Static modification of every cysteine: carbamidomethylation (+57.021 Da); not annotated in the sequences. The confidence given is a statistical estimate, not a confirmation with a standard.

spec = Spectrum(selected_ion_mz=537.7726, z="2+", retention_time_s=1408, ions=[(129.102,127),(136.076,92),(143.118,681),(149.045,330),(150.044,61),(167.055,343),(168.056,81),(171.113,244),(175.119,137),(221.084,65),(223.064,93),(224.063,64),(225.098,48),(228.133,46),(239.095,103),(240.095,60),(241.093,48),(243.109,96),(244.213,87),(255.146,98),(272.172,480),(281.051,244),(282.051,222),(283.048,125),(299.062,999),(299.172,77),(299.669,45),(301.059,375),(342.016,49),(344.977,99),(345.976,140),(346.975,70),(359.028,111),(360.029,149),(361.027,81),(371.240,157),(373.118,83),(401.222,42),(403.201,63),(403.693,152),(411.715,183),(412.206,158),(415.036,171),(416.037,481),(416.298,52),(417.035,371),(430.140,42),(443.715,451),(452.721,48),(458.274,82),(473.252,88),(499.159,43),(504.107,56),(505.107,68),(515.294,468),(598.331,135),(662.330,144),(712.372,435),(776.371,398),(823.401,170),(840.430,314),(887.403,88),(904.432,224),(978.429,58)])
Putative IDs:
1. AVQNM(+15.99)GSVPR (0.99)
Formula: C43H75N15O15S; Precursor error: +1.7 ppm; Share of listed intensity explained: 41%; Cleavages seen: 8 of 9; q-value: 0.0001; From protein: Alpha-amylase family protein (EHI_023360, C4LUP7); Position in protein: 331-340; Precursor neutral mass: 1073.531 Da; Stretches of unproven order: A1-V2
Interpreted peaks: 143.12 [a2] | 171.11 [b2] | 175.12 [y1] | 255.15 [y2-17] | 272.17 [y2] | 299.17 [b3] | 371.24 [y3] | 443.72 [y8-18^2] | 452.72 [y8^2] | 458.27 [y4] | 515.29 [y5] | 598.33 [y6-64] | 662.33 [y6] | 712.37 [y7-64] | 776.37 [y7] | 840.43 [y8-64] | 887.40 [y8-17] | 904.43 [y8]

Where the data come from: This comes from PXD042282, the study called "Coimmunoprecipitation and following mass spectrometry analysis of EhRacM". Organism: Entamoeba histolytica HM-1:IMSS. Experimental condition: strain: HM-1:IMSS; material: trophozoites; genotype: empty vector (pEhEx-HA mock); treatment: DSP crosslinking; medium: BIS medium; extract: anti-HA co-immunoprecipitation eluate. Protease: trypsin. The instrument used was Orbitrap Fusion Lumos.